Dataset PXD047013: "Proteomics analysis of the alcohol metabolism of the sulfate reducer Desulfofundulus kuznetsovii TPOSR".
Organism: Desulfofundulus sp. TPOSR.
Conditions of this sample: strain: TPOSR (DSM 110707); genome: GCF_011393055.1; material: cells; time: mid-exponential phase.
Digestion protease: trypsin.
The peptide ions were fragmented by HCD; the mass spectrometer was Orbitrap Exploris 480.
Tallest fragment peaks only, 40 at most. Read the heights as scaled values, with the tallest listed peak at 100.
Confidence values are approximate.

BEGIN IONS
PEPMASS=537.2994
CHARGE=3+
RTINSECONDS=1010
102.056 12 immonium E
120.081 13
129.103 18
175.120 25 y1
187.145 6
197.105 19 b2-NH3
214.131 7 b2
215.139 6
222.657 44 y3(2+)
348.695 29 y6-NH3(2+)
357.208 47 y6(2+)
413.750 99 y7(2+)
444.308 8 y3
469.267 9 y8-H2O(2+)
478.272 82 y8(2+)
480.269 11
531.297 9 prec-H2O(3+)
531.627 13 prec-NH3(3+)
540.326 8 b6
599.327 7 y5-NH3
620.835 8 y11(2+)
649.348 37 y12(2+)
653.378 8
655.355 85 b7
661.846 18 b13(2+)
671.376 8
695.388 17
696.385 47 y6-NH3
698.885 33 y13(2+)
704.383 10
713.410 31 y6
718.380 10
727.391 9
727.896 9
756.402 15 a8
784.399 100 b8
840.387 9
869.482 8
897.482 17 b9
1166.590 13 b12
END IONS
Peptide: GRVGAVDELPGDRLR
ID confidence: 0.99
Chemical formula: C67H116N24O22
Calculated mass: 1608.8696 Da
Mass error: +4.2 ppm
Matched intensity: 85%
Backbone bonds with an ion: 10 of 14
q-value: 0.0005
Precursor neutral mass: 1608.876 Da
Order not shown by the fragments: G1-R2, A5-V6, P10-D12